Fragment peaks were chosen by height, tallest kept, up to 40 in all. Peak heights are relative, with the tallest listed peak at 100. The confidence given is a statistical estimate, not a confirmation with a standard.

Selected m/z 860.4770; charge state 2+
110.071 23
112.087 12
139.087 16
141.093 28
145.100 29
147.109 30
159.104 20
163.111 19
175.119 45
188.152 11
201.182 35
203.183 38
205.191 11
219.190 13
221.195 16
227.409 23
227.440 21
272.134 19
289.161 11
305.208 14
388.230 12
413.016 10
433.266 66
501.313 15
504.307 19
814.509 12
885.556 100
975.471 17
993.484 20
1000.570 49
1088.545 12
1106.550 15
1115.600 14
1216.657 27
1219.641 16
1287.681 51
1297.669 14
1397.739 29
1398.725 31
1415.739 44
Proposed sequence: [iTRAQ8plex]-QATDDASLLIVNR
Estimated confidence: secure, 99%
PTMs: an iTRAQ 8-plex tag on the N-terminus
Chemical formula: C66[13C]7H126N21[15N]O25
Mass error: -4.4 ppm
Explained intensity: 53%
Cleavages seen: 12 of 12
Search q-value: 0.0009
Neutral mass: 1718.939 Da
Peak annotations: immonium R-NH3 (112.087), y1 (175.119), y2-NH3 (272.134), y2 (289.161), y3 (388.230), b1 (433.266), y4 (501.313), b2 (504.307), y7 (814.509), y8 (885.556), b7-H2O (975.471), b7 (993.484), y9 (1000.570), b8-H2O (1088.545), b8 (1106.550), y10 (1115.600), y11 (1216.657), b9 (1219.641), y12 (1287.681)

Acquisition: Derived from Capra hircus. Sample details: strain: Anhui white goat; material: ovary; itraq mix: prepubertal and pubertal ovaries. Digest: trypsin. MS used: Q Exactive HF.